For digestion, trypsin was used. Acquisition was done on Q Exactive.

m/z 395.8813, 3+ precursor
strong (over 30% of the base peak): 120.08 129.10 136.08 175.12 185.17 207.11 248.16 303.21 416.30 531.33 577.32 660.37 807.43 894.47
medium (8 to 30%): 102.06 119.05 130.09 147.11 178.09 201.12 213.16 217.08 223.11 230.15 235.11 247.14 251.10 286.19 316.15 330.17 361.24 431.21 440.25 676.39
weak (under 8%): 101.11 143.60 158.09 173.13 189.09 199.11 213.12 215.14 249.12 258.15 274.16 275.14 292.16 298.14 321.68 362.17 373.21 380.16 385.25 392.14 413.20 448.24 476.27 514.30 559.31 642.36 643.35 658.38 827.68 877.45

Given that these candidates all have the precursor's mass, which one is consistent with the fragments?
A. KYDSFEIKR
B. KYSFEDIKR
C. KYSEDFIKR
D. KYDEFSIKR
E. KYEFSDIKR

Candidate B: KYSFEDIKR.

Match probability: 99%
Ion assignments:
175.12: y1+
303.21: y2+
416.30: y3+
531.33: y4+
660.37: y5+
807.43: y6+
894.47: y7+
292.16: b2+
158.09: y1-NH3+
286.19: y2-NH3+
143.60: y2-NH3++
514.30: y4-NH3+
642.36: y5-H2O+
321.68: y5-H2O++
274.16: b2-H2O+
275.14: b2-NH3+
362.17: b3-NH3+
101.11: a1+
207.11: internal-SF-CO
223.11: internal-YS-CO
235.11: internal-SF
251.10: internal-YS
392.14: internal-FED
102.06: imm(E)
120.08: imm(F)
136.08: imm(Y)